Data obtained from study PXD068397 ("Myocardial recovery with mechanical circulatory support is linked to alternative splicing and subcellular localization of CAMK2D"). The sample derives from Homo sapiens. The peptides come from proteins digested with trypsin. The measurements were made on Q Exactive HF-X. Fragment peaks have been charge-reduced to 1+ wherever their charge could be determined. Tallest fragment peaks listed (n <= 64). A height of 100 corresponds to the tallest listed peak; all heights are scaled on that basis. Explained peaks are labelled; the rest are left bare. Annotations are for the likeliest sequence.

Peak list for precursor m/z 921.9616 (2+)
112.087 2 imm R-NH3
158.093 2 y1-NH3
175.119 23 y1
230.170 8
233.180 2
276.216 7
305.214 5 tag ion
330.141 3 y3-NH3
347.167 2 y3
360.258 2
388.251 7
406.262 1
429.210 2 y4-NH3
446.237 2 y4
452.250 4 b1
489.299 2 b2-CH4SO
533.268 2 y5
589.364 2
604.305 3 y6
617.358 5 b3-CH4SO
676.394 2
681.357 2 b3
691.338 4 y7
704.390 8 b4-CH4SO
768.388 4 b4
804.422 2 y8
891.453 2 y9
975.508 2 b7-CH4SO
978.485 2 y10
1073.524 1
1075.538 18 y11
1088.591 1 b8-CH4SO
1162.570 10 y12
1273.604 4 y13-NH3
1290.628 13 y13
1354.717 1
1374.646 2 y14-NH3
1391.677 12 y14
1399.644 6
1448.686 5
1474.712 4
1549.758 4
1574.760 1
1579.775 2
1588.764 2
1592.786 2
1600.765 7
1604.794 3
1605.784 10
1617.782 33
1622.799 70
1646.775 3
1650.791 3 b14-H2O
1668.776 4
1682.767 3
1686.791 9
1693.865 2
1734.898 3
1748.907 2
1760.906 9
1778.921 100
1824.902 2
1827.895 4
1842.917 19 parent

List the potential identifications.
(+304.21)-M(+15.99)TQSPSSLSASVGDR
Probability: 99%

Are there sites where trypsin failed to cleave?
Missed cleavages: none.

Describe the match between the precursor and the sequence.
Computed m/z 921.9630, giving -1.5 ppm error.